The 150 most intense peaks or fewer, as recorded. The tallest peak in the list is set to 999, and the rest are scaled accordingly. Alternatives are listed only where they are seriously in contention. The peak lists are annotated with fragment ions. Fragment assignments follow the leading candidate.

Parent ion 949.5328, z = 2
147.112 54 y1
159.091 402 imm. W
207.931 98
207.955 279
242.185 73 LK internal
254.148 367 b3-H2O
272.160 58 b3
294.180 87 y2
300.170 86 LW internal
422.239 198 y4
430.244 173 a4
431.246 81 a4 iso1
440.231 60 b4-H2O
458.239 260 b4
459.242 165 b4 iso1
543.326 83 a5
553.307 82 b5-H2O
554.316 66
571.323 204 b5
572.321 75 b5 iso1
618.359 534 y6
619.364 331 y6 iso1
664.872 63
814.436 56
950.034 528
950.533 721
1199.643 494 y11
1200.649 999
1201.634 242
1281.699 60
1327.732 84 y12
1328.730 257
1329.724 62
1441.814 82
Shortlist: {"GTLWLKPENLQPVGAFK": 0.99}
PTMs: none
Theoretical neutral mass: 1897.0462 Da
Intensity explained: 53%
Observed mass: 1897.051 Da
Stretches of unproven order: G1-L3, P7-Q11, P12-V13, G14-A15

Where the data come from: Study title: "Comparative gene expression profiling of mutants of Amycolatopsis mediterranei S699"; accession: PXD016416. The sample under study is from Amycolatopsis mediterranei S699. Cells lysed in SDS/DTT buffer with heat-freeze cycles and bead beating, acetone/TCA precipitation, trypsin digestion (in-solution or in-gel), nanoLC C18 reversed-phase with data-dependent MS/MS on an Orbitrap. Recorded for this sample: material: cells. The digest was prepared with trypsin. Recorded on Q Exactive.